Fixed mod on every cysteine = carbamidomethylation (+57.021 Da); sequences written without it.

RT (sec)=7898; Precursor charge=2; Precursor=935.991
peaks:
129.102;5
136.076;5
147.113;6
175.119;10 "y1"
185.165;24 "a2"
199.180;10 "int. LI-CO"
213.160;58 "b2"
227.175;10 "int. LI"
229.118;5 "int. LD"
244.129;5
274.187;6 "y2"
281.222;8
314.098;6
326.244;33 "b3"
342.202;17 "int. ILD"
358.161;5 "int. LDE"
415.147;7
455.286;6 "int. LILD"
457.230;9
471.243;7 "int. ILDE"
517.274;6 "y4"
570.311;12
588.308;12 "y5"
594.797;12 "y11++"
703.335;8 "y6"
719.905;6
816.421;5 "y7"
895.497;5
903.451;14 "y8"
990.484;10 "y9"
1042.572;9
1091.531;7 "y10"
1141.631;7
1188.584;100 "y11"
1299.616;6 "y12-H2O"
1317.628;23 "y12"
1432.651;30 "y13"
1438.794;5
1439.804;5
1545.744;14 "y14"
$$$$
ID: VLILDEPTSSLDANEVR
P(correct): 99%
Modifications: none
Calculated mass: 1869.9684 Da
Bond coverage: 14 of 16
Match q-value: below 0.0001

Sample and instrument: Sample details: organism: human gut microbiota; material: fecal microbes (stool). The enzyme used for digestion was trypsin. The peptide ions were fragmented by HCD; the mass spectrometer was Orbitrap Fusion.